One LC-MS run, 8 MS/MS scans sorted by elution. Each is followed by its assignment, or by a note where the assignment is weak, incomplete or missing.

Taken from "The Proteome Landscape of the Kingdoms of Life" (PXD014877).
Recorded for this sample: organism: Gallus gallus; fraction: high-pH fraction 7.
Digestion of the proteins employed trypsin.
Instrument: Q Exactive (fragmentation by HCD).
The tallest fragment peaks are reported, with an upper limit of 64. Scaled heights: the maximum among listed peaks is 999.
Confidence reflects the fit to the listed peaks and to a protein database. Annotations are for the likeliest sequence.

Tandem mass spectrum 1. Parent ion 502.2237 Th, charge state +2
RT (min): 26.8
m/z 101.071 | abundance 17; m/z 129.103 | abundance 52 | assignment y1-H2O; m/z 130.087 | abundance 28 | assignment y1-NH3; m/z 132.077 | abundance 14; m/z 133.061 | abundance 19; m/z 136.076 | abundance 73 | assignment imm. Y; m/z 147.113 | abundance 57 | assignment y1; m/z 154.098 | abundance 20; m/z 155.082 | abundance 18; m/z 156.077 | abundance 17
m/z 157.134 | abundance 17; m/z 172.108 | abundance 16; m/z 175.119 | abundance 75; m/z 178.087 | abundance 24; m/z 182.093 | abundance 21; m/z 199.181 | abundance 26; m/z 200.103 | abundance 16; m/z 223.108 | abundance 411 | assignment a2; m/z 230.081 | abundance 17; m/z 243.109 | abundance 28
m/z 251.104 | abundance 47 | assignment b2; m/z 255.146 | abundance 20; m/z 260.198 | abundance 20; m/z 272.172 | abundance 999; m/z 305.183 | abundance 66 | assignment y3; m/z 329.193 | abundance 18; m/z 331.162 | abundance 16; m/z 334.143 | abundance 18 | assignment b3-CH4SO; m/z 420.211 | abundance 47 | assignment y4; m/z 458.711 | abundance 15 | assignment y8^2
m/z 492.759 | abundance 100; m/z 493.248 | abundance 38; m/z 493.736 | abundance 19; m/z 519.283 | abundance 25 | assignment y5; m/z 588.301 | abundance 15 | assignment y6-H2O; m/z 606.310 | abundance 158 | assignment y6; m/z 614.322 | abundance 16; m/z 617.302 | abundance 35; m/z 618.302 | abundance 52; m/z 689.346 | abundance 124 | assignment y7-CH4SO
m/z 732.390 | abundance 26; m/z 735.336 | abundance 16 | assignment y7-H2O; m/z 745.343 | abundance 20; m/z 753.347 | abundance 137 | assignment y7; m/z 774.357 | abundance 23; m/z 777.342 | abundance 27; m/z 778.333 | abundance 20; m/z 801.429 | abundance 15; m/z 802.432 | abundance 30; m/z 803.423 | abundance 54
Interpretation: SYM[+15.9949]SVDGTK (prob. 0.99)
Formula: C41H66N10O17S | Calculated mass: 1002.4328 Da | Intensity explained: 41% | Specificity: one end was not made by the enzyme

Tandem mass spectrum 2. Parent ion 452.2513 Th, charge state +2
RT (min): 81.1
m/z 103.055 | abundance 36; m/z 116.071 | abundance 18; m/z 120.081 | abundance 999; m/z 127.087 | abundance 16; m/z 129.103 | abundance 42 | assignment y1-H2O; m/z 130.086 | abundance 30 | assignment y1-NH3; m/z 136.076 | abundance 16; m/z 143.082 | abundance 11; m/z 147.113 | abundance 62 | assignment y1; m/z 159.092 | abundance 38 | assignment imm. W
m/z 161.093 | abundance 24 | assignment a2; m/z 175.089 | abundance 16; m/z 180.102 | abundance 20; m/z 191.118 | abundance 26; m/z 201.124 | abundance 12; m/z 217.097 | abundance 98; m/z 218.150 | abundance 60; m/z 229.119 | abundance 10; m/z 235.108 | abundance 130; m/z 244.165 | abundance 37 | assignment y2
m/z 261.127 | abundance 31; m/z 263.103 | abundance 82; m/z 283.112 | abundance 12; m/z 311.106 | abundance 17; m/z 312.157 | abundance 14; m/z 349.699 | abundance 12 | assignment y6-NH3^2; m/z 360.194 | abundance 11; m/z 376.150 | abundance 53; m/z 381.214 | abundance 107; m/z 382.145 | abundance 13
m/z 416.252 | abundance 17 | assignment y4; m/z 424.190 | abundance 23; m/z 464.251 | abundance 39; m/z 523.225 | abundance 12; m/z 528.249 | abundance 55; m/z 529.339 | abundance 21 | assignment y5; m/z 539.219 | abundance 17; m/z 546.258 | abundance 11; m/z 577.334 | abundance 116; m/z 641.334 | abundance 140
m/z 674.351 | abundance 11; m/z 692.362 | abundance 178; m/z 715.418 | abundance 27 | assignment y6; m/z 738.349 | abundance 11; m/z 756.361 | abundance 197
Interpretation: STWLTAPK (prob. 0.90)
Formula: C42H66N10O12 | Calculated mass: 902.4862 Da | Intensity explained: 11%

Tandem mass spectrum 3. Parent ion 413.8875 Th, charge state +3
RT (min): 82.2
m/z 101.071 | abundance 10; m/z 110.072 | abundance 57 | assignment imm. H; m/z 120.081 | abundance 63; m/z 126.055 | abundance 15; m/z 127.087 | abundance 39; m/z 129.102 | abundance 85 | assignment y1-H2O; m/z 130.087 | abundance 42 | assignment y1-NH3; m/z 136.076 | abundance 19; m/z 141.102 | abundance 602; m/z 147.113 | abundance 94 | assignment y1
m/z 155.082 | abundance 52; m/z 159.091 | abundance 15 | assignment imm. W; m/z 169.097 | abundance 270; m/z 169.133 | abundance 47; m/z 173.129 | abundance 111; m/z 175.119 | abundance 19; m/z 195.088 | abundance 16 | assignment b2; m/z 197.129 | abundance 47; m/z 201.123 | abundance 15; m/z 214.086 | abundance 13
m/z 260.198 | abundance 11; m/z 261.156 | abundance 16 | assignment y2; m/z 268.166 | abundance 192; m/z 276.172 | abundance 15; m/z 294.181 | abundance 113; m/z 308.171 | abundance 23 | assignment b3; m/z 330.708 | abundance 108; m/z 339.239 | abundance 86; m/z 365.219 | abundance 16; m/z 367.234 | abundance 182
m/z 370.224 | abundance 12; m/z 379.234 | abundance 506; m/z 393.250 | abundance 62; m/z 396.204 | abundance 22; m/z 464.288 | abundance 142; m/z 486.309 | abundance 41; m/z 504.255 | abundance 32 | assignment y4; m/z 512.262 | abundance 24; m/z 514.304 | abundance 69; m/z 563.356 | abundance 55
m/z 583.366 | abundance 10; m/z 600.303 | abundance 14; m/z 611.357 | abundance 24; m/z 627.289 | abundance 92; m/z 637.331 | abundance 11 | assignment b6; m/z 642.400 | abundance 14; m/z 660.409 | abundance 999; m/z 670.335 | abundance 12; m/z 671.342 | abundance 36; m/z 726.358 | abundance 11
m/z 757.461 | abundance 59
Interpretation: GHLIESVGWNK (prob. 0.80); other (prob. 0.20)

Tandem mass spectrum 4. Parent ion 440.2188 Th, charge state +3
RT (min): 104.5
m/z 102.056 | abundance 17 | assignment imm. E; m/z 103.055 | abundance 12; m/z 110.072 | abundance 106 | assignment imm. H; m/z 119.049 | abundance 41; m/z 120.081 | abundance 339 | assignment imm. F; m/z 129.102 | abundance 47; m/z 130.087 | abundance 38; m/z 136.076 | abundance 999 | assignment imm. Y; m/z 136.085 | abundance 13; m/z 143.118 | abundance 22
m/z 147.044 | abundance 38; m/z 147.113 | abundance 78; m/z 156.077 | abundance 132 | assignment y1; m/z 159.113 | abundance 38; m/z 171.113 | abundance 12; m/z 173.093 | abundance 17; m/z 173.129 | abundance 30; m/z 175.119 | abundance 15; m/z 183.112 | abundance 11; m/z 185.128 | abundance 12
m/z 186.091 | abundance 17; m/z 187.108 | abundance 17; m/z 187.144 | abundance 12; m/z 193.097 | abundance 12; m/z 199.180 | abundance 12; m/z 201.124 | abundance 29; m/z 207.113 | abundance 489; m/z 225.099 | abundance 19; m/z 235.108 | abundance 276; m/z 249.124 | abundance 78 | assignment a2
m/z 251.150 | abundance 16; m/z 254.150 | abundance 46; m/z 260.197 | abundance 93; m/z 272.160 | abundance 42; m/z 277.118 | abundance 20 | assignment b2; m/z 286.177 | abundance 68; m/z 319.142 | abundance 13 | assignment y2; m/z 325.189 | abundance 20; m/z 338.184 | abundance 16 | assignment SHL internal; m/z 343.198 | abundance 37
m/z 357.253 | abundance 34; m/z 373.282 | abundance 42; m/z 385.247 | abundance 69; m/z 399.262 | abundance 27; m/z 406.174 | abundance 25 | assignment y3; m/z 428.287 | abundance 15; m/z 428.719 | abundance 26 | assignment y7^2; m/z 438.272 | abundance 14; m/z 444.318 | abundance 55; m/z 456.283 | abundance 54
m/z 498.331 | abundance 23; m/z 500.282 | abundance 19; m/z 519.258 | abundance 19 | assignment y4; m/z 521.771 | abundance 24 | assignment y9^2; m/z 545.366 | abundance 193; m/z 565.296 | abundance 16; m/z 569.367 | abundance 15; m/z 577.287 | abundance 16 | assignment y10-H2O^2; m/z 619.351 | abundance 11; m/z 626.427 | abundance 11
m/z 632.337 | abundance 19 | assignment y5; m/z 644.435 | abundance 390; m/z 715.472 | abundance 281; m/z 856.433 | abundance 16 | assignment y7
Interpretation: FESVSHLISYH (prob. 0.90)
Formula: C61H87N15O18 | Calculated mass: 1317.6354 Da | Intensity explained: 39% | Specificity: one end was not made by the enzyme

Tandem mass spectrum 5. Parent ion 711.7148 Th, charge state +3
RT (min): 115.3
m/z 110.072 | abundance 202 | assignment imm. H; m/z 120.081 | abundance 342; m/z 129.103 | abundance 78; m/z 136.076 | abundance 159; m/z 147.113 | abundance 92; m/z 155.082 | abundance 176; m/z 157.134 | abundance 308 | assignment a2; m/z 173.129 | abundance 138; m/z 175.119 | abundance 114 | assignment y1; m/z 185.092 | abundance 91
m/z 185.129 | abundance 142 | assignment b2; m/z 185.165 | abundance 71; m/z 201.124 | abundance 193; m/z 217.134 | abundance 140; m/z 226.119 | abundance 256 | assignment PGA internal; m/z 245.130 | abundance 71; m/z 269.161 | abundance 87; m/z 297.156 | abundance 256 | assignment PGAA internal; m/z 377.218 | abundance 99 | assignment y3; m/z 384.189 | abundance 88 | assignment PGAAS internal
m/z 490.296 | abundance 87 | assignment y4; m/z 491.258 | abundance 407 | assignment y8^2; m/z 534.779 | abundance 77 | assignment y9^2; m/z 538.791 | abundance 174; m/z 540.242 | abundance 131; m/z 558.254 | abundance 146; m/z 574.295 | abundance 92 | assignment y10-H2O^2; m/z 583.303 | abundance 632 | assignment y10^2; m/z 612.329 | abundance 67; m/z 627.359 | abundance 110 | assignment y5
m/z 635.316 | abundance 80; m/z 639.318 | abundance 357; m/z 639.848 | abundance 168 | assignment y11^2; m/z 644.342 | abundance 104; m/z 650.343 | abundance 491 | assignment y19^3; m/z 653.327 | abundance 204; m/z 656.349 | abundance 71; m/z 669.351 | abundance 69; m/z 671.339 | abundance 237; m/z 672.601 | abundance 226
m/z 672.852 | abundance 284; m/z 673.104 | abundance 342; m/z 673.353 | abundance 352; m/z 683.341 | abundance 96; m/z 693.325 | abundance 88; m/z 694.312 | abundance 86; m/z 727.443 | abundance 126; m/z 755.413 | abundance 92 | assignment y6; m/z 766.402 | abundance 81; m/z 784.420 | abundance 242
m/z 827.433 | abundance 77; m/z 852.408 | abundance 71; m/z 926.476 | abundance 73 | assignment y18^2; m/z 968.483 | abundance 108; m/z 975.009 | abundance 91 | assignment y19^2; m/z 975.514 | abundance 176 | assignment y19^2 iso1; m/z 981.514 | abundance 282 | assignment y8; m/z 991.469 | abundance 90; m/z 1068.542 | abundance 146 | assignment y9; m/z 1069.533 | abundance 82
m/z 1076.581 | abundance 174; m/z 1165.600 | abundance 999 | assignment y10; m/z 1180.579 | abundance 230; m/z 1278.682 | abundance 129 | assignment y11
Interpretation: ALPGAASSSILPSPEQHITTR (prob. 0.99)
Formula: C92H153N27O31 | Calculated mass: 2132.1226 Da | Intensity explained: 48% | Specificity: one end was not made by the enzyme

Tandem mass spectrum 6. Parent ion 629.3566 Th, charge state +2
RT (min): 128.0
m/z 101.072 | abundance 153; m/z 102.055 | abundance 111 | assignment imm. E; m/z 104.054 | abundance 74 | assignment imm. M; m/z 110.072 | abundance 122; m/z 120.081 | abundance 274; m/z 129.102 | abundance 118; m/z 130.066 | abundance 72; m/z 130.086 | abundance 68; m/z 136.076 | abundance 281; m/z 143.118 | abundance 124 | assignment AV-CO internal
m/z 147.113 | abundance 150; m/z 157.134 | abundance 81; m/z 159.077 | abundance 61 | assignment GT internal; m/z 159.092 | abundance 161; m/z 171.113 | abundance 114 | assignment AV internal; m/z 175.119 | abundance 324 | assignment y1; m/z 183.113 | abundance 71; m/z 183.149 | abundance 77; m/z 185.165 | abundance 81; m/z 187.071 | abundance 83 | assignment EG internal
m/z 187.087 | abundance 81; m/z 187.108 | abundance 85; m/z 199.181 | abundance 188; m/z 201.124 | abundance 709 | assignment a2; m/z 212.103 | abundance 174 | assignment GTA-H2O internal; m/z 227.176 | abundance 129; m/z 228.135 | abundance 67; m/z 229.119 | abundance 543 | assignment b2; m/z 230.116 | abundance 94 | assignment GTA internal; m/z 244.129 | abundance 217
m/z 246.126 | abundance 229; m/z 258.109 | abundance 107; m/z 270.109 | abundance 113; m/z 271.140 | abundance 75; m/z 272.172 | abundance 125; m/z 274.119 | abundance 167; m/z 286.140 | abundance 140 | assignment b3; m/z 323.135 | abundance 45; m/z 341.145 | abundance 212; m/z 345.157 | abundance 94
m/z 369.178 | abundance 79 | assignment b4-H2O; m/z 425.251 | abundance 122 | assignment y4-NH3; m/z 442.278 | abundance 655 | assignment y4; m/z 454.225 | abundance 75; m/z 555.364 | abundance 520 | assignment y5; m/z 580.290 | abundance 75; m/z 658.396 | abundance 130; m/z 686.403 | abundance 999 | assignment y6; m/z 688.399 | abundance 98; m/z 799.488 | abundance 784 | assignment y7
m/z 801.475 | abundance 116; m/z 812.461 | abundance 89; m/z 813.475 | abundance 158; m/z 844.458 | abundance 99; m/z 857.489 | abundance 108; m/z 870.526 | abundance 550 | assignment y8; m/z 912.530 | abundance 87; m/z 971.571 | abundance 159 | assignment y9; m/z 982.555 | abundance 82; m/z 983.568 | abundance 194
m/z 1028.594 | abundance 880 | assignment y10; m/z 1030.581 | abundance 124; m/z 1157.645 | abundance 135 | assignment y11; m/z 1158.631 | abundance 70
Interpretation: VEGTALMLPAVR via the M+1 peak (prob. 0.99)
Formula: C55H97N15O16S | Calculated mass: 1255.6958 Da | Intensity explained: 59%

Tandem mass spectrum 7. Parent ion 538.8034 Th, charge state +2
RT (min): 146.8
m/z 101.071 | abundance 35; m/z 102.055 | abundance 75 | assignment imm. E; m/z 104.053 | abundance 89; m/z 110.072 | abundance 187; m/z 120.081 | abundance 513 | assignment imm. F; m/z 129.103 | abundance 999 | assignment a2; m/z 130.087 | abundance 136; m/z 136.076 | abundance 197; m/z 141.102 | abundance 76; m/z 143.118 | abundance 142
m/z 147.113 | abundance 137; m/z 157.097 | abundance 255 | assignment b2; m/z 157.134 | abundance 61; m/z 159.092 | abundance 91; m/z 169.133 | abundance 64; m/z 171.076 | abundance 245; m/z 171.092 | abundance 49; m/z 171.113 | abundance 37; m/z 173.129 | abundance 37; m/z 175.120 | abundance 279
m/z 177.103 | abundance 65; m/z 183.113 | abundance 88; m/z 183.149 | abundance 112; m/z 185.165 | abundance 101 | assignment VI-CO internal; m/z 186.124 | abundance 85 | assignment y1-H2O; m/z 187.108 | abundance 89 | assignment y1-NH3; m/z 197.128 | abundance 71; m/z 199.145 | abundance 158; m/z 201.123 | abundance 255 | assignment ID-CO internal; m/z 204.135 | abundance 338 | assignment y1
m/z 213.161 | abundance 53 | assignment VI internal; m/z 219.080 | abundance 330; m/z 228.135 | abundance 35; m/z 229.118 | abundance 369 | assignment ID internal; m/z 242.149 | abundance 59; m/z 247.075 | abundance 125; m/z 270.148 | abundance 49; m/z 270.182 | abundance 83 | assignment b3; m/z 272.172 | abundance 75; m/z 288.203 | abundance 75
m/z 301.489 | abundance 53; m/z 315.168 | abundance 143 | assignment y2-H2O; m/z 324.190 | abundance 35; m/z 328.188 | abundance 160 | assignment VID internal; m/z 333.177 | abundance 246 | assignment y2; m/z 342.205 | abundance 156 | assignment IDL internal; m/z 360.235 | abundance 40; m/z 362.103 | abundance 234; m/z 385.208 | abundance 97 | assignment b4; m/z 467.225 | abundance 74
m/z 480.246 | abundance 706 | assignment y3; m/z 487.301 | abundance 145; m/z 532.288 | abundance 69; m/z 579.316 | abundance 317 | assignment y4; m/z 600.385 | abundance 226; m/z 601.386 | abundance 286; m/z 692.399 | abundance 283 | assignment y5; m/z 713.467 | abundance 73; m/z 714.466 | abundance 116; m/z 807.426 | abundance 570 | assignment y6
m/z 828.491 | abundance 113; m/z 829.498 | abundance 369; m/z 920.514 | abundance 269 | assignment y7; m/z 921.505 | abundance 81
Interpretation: GVIDLVFEK[+57.0215] (prob. 0.45); GVIDLVFE[+57.0215]K (prob. 0.30); other (prob. 0.25)

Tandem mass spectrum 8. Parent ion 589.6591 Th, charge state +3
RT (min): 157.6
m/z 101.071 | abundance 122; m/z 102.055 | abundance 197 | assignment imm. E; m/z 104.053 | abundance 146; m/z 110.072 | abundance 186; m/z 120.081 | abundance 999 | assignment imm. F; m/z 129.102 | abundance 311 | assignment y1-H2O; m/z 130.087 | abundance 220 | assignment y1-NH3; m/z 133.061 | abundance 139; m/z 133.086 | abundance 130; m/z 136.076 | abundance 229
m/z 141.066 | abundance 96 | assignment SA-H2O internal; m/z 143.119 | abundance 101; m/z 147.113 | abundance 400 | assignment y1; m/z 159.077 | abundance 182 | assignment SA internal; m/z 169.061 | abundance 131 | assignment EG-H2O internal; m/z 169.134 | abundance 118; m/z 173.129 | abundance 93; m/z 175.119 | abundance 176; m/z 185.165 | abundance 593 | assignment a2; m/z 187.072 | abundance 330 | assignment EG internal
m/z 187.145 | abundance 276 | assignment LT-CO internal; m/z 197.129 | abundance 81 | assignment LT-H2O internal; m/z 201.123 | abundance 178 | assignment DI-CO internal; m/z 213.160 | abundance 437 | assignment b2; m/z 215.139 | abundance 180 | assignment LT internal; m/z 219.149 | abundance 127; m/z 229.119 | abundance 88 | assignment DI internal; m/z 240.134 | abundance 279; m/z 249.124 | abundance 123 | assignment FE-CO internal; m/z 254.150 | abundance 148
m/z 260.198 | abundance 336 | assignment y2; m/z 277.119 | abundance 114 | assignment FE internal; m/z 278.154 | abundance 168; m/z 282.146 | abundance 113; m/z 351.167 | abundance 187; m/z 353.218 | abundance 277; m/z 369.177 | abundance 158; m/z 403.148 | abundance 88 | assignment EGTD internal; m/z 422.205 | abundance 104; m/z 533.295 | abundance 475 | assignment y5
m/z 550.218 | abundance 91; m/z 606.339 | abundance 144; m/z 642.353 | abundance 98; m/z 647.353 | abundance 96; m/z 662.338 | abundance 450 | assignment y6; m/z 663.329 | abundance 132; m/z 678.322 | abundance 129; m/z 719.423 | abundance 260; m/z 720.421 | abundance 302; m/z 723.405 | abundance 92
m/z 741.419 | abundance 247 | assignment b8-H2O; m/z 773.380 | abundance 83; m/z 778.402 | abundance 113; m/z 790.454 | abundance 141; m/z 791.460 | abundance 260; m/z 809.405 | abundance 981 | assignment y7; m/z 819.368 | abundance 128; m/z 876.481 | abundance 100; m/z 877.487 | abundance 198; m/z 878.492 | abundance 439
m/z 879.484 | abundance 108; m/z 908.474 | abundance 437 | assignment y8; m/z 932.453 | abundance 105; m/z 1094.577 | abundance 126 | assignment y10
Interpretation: LVLTSSASVVFEGTDIK via the M+1 peak (prob. 0.99)
Formula: C79H132N18O27 | Calculated mass: 1764.9509 Da | Intensity explained: 57%